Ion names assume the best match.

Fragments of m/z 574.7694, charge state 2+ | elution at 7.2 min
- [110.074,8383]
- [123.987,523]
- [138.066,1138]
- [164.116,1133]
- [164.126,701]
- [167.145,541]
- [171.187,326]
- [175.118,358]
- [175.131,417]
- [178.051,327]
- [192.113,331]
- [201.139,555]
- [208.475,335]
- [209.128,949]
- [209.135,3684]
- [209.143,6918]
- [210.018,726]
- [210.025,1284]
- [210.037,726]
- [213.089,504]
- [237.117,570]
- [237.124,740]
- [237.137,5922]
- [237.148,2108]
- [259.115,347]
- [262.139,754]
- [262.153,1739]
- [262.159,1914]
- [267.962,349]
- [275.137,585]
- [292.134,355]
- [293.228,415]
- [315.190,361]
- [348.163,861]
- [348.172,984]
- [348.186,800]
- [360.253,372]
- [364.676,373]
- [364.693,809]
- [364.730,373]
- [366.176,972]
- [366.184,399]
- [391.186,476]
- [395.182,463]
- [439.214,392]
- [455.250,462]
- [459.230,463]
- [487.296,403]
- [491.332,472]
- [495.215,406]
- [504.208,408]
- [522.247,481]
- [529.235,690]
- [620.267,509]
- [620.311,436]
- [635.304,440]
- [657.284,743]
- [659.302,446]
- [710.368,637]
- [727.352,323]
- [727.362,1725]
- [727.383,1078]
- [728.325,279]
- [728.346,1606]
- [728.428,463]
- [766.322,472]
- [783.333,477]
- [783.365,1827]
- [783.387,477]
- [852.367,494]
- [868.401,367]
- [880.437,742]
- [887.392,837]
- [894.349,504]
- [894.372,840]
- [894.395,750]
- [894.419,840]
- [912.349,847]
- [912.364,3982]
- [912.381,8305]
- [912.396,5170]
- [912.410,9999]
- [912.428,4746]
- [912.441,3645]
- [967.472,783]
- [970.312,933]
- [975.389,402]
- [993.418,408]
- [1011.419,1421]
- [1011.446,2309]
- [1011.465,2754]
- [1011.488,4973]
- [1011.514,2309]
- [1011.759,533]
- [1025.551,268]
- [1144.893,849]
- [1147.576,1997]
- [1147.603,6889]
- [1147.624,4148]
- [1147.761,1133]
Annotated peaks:
mz,ion
175.118,y1
262.153,y2
391.186,y3
620.311,y5
783.365,y6
912.410,y7
1011.465,y8
237.137,b2
366.176,b3
529.235,b4
887.392,b7
766.322,y6-NH3
894.395,y7-H2O
348.163,b3-H2O
209.143,a2
110.074,Imm-H
Sequence: HVEYQTESR [high, 99%]
Formula: C48H73N15O18 | Precursor mass error: -1.4 ppm | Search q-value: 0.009 | Specificity: one end was not made by the enzyme | Residues whose order the peaks leave open: Q5-T6

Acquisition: The sample comes from Streptomyces globisporus. Conditions of this sample: material: mycelium; setting: rhizosphere isolate of wild medicinal plants; medium: ISP-4 broth; time: 3 days growth; extract: intracellular proteins, tryptic digest. For digestion, trypsin was used. The spectra were recorded on TripleTOF 5600.